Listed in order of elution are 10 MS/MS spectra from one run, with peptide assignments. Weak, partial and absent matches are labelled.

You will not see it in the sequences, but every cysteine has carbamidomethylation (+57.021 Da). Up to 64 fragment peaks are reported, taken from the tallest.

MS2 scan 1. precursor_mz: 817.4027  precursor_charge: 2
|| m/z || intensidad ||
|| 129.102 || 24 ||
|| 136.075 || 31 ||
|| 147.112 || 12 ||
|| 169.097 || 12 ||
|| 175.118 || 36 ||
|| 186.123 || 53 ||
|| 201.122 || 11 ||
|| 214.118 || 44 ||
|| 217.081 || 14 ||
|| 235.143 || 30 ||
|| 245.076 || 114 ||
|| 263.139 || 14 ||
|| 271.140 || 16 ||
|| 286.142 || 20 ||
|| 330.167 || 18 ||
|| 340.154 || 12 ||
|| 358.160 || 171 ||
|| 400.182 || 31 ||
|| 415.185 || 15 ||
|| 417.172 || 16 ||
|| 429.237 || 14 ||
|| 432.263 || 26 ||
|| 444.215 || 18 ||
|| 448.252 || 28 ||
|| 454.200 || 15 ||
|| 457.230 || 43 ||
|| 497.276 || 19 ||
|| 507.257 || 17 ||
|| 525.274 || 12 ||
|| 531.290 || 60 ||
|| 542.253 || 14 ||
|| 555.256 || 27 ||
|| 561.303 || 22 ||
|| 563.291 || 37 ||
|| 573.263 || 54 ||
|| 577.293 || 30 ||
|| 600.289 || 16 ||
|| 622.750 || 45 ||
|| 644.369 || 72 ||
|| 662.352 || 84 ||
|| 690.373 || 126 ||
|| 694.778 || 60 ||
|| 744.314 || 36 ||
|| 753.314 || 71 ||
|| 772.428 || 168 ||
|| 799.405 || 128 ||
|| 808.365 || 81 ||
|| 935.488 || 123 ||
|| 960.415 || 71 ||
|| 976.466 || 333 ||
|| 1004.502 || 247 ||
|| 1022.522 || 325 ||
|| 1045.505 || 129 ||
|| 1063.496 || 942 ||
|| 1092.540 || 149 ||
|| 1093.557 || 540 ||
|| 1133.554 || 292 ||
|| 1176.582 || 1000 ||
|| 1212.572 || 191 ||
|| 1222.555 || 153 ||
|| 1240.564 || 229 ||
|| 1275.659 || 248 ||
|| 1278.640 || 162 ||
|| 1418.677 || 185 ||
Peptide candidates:
* NVGEVEGEGVTEWVK as its M+2 isotope (90%)
Intensity explained: 14%
Measured neutral mass: 1632.791 Da (M+2 peak)
Peak labels:
y1-H2O: 129.102
y1: 147.112
a2: 186.123
b2: 214.118
b3: 271.140
b4: 400.182
y3: 432.263
y4: 561.303
y5: 662.352
y9: 1004.502
y10: 1133.554
y13: 1418.677
Likely also present: DELVLSGNDIESVSR (2+), giving y1 175.118, b2 245.076, b3 358.160, y4 448.252, b4 457.230, y5 577.293, y6 690.373, y9 976.466, y10 1063.496, y11 1176.582, y12 1275.659

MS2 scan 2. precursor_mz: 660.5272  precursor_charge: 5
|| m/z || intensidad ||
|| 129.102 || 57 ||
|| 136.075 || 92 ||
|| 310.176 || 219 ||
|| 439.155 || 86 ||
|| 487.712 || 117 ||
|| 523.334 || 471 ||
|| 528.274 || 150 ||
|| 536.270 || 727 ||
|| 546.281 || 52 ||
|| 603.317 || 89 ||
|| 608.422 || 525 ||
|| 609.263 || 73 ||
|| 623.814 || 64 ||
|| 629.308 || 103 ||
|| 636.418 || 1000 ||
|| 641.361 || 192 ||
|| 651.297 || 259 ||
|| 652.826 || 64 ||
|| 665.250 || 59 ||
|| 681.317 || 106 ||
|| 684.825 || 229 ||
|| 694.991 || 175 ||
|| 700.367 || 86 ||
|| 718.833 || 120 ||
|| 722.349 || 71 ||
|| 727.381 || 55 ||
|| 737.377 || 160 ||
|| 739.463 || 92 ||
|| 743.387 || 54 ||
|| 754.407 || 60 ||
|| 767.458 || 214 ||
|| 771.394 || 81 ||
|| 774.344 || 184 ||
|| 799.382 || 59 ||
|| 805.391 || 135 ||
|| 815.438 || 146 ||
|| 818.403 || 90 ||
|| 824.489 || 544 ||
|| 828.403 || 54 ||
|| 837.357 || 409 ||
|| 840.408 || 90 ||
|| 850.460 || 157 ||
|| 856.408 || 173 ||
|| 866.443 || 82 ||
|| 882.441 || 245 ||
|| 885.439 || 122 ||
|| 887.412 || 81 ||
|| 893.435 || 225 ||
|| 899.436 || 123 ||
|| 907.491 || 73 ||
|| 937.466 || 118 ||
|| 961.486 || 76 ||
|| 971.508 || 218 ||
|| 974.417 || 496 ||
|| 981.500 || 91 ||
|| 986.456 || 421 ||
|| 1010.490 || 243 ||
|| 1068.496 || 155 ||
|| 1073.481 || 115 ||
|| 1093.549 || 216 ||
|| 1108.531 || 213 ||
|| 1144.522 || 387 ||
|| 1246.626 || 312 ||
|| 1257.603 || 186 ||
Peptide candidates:
* VR(+14.02)PIGVMGM(+15.99)LDQGEGDDKLIAVHADDPEYK (60%)
* another sequence or form (40%)
Measured neutral mass: 3297.600 Da
Peak labels:
y1-H2O: 129.102
Imm-Y: 136.075
y2: 310.176
HADD internal: 439.155
y8++: 487.712
y4: 536.270
a6: 608.422
y11++: 629.308
b6: 636.418
y5: 651.297
a7: 739.463
b7: 767.458
b8: 824.489
y7: 837.357
y15-NH3++: 856.408
y16++: 893.435
b9: 971.508
y8: 974.417
y18++: 986.456
y28+++: 1010.490
y9: 1073.481
y10: 1144.522
y11: 1257.603

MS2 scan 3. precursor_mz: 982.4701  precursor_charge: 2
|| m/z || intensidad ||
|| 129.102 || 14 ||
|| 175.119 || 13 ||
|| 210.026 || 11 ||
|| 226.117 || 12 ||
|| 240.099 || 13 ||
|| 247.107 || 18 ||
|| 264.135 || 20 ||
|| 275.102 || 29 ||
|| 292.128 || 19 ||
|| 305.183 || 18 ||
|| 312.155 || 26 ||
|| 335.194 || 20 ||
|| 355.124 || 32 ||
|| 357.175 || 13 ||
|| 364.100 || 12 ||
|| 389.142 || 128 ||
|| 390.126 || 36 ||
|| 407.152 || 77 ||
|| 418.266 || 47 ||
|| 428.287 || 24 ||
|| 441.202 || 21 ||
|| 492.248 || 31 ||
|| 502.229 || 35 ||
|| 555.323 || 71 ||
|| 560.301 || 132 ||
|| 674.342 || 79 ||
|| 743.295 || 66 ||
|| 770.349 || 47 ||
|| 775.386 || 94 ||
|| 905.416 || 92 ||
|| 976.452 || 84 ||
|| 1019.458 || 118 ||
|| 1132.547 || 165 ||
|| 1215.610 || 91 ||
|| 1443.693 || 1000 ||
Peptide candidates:
* QYDIPDVIEDTNPQTSK as its M+1 isotope (99%)
Intensity explained: 74%
Measured neutral mass: 1962.926 Da (M+1 peak)
Peak labels:
y1-H2O: 129.102
PQ internal: 226.117
a2: 264.135
b2-NH3: 275.102
b2: 292.128
PDV internal: 312.155
y3: 335.194
b3-H2O: 389.142
b3-NH3: 390.126
b3: 407.152
b4-H2O: 502.229
y5: 560.301
y6: 674.342
y7: 775.386
y9: 1019.458
y10: 1132.547
y13: 1443.693

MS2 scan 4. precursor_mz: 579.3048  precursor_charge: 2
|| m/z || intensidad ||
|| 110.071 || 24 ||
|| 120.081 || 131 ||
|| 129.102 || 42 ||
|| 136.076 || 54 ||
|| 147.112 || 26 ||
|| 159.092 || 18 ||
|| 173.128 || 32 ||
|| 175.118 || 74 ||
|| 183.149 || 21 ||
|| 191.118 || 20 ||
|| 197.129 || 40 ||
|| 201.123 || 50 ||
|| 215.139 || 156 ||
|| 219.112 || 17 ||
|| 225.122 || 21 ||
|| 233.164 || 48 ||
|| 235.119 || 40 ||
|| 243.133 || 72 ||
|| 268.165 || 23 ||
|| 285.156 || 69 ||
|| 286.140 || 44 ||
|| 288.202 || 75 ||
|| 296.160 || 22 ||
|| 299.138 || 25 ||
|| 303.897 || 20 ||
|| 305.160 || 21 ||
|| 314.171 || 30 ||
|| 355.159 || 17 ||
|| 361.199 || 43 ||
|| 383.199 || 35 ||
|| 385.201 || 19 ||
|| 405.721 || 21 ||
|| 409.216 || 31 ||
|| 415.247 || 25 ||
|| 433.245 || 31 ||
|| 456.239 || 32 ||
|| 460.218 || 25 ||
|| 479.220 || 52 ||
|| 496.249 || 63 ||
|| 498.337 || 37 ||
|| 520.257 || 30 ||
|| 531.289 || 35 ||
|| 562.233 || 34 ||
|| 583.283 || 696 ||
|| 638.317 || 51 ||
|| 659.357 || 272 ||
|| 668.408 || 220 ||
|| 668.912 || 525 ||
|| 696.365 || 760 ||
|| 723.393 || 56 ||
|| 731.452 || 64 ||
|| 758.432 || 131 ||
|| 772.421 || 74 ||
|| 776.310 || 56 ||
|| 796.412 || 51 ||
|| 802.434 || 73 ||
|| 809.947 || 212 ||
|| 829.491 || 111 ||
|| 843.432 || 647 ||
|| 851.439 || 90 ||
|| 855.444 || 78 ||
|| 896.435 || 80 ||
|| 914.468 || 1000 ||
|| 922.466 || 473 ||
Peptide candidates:
* ELAFLSSSFR as its M+1 isotope (99%)
Intensity explained: 52%
Measured neutral mass: 1156.595 Da (M+1 peak)
Peak labels:
Imm-F: 120.081
LS-CO internal: 173.128
y1: 175.118
AF-CO internal: 191.118
LS internal: 201.123
a2: 215.139
AF internal: 219.112
b2-H2O: 225.122
b2: 243.133
b3-H2O: 296.160
y2-NH3: 305.160
b3: 314.171
y3: 409.216
y4-NH3: 479.220
y4: 496.249
y5: 583.283
y6: 696.365
y7: 843.432
y8: 914.468

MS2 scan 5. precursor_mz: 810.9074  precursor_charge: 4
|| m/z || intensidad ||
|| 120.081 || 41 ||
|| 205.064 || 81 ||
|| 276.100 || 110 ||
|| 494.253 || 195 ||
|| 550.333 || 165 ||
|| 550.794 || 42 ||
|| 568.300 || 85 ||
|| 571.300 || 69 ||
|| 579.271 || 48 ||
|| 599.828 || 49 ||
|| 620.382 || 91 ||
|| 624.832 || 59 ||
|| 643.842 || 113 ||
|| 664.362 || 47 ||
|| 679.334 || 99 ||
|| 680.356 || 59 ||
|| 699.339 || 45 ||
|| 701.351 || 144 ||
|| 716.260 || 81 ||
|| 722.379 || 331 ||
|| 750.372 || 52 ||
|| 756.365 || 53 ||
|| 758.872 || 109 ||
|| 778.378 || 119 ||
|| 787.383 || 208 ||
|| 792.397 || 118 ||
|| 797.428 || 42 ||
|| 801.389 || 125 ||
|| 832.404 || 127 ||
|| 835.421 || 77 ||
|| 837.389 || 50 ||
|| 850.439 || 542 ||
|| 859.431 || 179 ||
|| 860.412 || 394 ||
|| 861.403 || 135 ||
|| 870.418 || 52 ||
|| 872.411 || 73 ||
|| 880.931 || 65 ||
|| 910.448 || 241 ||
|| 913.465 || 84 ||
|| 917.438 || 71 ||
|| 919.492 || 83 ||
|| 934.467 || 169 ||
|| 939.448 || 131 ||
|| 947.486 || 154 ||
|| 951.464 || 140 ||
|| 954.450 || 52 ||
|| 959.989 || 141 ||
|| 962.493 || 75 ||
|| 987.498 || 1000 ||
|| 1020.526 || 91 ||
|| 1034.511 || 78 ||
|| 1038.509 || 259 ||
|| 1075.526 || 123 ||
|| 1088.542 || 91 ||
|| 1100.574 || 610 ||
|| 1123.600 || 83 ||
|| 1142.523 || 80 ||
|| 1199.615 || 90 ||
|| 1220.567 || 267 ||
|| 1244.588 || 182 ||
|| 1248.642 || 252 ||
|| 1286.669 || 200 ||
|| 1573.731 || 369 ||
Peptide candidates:
* GM(+15.99)ALNLQADHVGVVVFGN(+0.98)DSVIHQGDLVYR (98%)
Intensity explained: 49%
Measured neutral mass: 3239.600 Da
Peak labels:
Imm-F: 120.081
b2: 205.064
b3: 276.100
y8++: 494.253
y4: 550.333
y9++: 550.794
y11++: 643.842
y12++: 701.351
y6: 722.379
y13++: 758.872
y14-H2O++: 778.378
y14++: 787.383
y7: 850.439
b25+++: 859.431
y16++: 910.448
y25+++: 913.465
y17++: 959.989
y8: 987.498
y9: 1100.574
y11: 1286.669

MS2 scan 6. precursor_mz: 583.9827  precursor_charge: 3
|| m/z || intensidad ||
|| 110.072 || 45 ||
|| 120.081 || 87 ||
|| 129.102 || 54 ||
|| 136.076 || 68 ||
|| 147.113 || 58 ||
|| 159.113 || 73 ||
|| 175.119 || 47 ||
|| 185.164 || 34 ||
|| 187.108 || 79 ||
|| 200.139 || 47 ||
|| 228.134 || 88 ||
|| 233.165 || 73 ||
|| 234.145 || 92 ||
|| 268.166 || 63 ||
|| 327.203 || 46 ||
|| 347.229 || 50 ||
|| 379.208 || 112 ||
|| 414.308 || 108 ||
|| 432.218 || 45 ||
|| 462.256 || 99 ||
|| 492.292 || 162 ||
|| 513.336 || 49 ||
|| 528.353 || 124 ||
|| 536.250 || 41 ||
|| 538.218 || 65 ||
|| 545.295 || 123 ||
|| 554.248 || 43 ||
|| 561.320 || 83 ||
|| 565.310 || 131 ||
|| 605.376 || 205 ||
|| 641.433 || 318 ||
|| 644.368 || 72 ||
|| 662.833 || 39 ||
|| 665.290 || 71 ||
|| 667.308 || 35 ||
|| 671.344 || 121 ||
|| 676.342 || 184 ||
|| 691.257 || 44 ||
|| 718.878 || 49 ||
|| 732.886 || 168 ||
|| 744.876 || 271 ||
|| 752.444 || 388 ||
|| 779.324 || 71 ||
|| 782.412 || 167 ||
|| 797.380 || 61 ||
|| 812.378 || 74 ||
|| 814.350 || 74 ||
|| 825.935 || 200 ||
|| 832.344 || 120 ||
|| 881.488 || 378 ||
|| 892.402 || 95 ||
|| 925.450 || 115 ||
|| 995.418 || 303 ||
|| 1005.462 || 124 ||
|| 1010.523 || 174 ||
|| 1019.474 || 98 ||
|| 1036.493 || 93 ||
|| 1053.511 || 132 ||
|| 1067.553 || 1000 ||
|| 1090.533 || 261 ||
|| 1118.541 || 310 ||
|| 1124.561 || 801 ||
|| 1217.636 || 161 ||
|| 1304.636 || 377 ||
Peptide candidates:
* VSVLNIAQINDVDLSK, carrying a sodium ion in place of a proton (+21.982 Da) at an undetermined site (90%)
Measured neutral mass: 1748.926 Da
Peak labels:
y1-H2O: 129.102
y1: 147.113
a2: 159.113
b2: 187.108
y2: 234.145
b3-H2O: 268.166
VLN internal: 327.203
y3: 347.229
y4: 462.256
y5: 561.320
y12++: 676.342
y13++: 732.886
y14++: 782.412
y7: 812.378
y15++: 825.935
y8: 925.450
y9-NH3: 1036.493
y9: 1053.511
y10: 1124.561

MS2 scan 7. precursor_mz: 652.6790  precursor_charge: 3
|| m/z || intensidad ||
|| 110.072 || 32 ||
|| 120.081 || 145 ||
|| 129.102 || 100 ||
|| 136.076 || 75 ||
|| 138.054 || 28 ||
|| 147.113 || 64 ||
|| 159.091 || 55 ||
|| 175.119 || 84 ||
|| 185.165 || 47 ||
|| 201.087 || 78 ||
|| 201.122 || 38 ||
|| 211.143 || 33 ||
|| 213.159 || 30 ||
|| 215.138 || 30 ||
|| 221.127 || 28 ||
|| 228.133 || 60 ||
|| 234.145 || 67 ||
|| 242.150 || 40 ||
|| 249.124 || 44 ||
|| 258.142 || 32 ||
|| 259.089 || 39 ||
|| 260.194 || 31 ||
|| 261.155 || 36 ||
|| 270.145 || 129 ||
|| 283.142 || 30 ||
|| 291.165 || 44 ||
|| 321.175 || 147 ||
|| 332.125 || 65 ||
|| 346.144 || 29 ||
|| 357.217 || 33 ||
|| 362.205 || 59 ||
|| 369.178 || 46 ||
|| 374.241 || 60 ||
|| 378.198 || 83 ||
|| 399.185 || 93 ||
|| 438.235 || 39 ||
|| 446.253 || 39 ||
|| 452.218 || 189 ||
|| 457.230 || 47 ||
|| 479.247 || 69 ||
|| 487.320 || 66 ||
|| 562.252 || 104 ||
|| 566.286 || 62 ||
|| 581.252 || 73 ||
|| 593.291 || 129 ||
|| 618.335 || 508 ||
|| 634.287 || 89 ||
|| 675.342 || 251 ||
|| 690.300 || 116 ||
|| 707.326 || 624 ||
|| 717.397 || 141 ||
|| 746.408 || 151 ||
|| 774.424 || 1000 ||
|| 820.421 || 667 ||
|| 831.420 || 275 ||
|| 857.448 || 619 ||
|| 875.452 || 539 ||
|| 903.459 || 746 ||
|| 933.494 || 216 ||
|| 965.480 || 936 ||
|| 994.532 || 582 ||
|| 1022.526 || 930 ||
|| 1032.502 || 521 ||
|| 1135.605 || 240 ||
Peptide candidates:
* FREELVTFILNNTSSGK as its M+1 isotope (99%)
Intensity explained: 58%
Measured neutral mass: 1955.015 Da (M+1 peak)
Peak labels:
Imm-F: 120.081
y1-H2O: 129.102
y1: 147.113
LV-CO internal: 185.165
VT internal: 201.122
LV internal: 213.159
TF-CO internal: 221.127
LN internal: 228.133
TF internal: 249.124
EE internal: 259.089
y3: 291.165
TFI internal: 362.205
FIL internal: 374.241
y4: 378.198
b7++: 438.235
y5: 479.247
b4: 562.252
y6: 593.291
b5: 675.342
y7-NH3: 690.300
y7: 707.326
b6: 774.424
y8: 820.421
b7-H2O: 857.448
b7: 875.452
y9: 933.494
a8: 994.532
b8: 1022.526
b9: 1135.605

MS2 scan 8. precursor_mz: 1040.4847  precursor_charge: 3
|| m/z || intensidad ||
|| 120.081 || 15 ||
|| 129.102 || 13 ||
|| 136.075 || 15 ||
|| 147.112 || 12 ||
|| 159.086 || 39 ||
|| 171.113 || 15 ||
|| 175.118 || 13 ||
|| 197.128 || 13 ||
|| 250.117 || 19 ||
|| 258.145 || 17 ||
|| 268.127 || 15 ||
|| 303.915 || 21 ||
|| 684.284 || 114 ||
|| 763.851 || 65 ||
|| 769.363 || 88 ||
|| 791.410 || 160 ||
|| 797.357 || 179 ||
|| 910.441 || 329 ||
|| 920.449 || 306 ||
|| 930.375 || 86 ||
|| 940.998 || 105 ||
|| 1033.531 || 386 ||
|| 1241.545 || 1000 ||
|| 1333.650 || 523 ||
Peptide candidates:
* DGCTIHIIDTDPTSASTGGWLEDTSLVEK as its M+1 isotope (90%)
Intensity explained: 90%
Measured neutral mass: 3118.432 Da (M+1 peak)
Peak labels:
y1-H2O: 129.102
y1: 147.112
y2-H2O: 258.145
b6: 684.284
b14++: 763.851
a7: 769.363
y7: 791.410
b7: 797.357
b8: 910.441
y8: 920.449
y9: 1033.531
b11: 1241.545
y12: 1333.650

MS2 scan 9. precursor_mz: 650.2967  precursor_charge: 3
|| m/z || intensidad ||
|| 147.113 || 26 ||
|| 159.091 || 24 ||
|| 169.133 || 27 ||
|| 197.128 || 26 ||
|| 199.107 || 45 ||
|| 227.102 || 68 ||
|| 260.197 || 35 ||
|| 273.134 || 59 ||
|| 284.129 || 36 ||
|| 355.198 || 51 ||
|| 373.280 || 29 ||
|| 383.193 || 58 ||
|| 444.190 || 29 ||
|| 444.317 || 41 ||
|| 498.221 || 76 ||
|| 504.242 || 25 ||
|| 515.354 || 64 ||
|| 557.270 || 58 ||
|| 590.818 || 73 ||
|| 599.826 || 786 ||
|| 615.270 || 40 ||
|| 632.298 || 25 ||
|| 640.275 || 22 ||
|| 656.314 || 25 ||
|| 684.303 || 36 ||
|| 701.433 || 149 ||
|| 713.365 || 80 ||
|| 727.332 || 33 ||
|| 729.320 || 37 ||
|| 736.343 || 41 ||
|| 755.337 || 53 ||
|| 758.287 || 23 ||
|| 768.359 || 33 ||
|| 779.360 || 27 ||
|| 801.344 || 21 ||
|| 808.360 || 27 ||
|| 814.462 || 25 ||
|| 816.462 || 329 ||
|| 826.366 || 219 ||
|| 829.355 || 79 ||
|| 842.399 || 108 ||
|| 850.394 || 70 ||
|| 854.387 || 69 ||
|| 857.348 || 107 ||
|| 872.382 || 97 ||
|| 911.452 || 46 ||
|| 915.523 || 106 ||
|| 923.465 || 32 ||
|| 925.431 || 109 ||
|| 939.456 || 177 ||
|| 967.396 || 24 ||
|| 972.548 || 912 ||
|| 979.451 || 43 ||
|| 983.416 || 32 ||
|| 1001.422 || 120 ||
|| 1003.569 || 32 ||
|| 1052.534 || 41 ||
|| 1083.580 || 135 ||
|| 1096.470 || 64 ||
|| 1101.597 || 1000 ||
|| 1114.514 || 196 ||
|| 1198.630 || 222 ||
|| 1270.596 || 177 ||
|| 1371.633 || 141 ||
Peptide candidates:
* NWNYTGVIEAFQNGEGK with a sodium ion in place of a proton (+21.982 Da); the site is not settled (40%)
* another sequence or form (60%)
Measured neutral mass: 1947.868 Da
Peak labels:
y1: 147.113
Imm-W: 159.091
a2: 273.134
y5: 504.242
y6-NH3: 615.270
y6: 632.298
y7: 779.360
y8: 850.394
y9-H2O: 983.416
y9: 1001.422
y10: 1114.514
y12: 1270.596
y13: 1371.633

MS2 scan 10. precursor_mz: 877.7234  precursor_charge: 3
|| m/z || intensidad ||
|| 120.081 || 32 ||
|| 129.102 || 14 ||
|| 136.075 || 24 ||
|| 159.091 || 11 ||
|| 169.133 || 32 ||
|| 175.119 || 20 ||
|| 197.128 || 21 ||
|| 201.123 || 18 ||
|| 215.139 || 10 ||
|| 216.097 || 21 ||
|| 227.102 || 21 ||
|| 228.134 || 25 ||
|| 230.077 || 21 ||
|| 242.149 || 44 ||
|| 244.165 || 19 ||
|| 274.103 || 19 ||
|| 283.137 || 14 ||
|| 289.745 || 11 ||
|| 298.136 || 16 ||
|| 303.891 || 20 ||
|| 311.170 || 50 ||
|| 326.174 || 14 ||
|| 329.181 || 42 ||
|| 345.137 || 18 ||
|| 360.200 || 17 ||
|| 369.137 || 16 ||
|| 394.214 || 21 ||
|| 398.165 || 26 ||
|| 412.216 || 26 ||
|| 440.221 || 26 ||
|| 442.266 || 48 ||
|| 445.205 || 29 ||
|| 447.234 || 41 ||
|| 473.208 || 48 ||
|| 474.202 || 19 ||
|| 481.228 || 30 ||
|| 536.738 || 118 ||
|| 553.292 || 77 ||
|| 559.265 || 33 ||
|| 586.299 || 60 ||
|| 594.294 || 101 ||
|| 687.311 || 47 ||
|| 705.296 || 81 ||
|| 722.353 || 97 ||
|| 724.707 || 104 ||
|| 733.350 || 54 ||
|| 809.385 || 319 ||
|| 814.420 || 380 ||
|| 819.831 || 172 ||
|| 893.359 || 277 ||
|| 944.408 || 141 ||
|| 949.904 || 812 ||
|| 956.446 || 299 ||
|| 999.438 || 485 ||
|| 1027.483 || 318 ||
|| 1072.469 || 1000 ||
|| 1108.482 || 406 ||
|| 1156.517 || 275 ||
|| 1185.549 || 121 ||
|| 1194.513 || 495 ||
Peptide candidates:
* AATGDAFVLFGGDCAEAFSQFSANR with a sodium ion in place of a proton (+21.982 Da); the site is not settled (90%)
Measured neutral mass: 2630.148 Da
Peak labels:
Imm-F: 120.081
y1: 175.119
SQ internal: 216.097
TGD internal: 274.103
b4-H2O: 283.137
ATGD internal: 345.137
y3: 360.200
b5-H2O: 398.165
y4: 447.234
y5: 594.294
y6: 722.353
b8: 733.350
y7: 809.385
y15++: 819.831
y16++: 893.359
y17++: 949.904
y8: 956.446
y18++: 999.438
y9: 1027.483
y20++: 1108.482
y10: 1156.517
y22++: 1194.513

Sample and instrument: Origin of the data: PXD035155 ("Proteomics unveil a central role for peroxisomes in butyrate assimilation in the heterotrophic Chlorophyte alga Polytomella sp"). Organism: Polytomella sp. SAG 198.80. Recorded for this sample: strain: SAG 198.80; material: cells; medium: HBP medium with butyrate (1 gC/L); time: exponential growth phase. Protease used: trypsin. Acquisition instrument: Q Exactive HF.